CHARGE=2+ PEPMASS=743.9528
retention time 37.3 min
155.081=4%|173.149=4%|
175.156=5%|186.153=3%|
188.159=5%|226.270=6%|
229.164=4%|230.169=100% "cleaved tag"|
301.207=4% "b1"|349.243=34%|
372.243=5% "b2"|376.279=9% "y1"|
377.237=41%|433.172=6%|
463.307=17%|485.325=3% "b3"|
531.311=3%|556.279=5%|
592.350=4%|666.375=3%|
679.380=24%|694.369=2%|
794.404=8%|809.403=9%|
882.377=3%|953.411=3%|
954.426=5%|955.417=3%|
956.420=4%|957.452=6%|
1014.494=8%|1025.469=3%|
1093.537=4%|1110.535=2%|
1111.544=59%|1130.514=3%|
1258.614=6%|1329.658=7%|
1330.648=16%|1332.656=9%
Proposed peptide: [TMT6plex]-AAIQELQQK[TMT6plex]
Confidence: good
Not ruled out: none
Modified residues: a TMT 6/10/11-plex tag on the N-terminus and a TMT 6/10/11-plex tag on K9
Formula: C60[13C]8H117N15[15N]2O19
Explained intensity: 27%
Backbone bonds with an ion: 4 of 8
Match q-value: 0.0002
Protein: Centrosomal protein of 131 kDa (CEP131, Q9UPN4)
Residues: 338-346
Taxon: Homo sapiens
Precursor neutral mass: 1485.891 Da
Order not fixed by the main ion series: Q4-Q8

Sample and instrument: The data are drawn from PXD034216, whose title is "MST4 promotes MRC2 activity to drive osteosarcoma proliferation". The sample was sourced from Homo sapiens. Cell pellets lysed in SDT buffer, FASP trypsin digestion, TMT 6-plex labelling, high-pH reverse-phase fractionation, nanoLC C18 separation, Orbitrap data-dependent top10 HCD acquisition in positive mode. Protein cleavage by trypsin. Setup: Orbitrap Fusion, HCD.